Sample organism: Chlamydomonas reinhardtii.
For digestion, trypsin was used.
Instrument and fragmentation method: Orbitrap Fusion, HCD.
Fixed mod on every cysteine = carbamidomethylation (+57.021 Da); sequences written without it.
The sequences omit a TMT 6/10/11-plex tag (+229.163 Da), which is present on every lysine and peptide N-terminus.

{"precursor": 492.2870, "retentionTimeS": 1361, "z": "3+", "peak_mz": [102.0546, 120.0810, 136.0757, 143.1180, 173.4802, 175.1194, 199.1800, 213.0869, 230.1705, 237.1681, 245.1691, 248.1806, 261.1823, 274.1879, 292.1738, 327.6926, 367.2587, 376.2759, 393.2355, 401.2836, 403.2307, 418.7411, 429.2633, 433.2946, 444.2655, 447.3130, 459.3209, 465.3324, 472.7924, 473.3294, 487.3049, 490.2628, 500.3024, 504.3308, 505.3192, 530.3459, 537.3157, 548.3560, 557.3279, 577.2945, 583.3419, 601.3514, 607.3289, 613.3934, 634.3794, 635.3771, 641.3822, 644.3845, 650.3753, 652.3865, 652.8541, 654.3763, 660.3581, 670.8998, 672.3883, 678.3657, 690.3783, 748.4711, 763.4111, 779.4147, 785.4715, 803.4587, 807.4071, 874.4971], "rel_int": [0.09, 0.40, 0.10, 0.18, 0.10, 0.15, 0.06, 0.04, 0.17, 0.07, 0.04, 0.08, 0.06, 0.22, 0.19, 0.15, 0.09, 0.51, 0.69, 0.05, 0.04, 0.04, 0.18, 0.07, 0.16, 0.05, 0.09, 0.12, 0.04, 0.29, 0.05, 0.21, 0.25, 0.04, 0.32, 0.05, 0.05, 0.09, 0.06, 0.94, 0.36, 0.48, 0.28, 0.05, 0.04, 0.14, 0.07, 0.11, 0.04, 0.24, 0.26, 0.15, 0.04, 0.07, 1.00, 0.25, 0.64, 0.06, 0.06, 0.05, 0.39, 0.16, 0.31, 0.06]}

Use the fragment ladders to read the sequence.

Precursor neutral mass is 1473.839 Da (m/z 492.2870, charge state 3+).

y ions read from the C-terminal end; the starting point is water plus a proton (19.018):
y1 175.1194: +156.1016 = R
y2 274.1879: +99.0685 = V
y3 403.2307: +129.0428 = E
y4 490.2628: +87.0321 = S
y5 577.2945: +87.0317 = S
y6 690.3783: +113.0838 = L/I
y7 803.4587: +113.0804 = L/I
y8 874.4971: +71.0384 = A
Taking the last y ion from MH+ leaves 600.35 = a gap (residues unknown)

b ladder from the N-terminus, baseline proton = 1.007:
b ion 429.2633: +428.2560 = possibly A + Q, after taking off the terminal +229.16
b ion 500.3024: +71.0391 = A
b ion 601.3514: +101.0490 = T
b ion 672.3883: +71.0369 = A
b ion 785.4715: +113.0832 = L/I

So far the sequence reads [428.2560]ATALLSSEVR, with masses in place of the unread parts. Any L could be I.

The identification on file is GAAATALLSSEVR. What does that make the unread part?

[+229.1629]-GAA accounts for the 428.2560 gap (calc. 428.259).
Calculated mass 1473.835 Da; observed 1473.839 Da.

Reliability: near certain, 99%
Matched peaks: 102.0546 [Imm-E], 175.1194 [y1], 230.1705 [intact tag], 274.1879 [y2], 403.2307 [y3], 429.2633 [b3], 490.2628 [y4], 500.3024 [b4], 577.2945 [y5], 583.3419 [b5-H2O], 601.3514 [b5], 654.3763 [b6-H2O], 672.3883 [b6], 690.3783 [y6], 785.4715 [b7], 803.4587 [y7], 874.4971 [y8]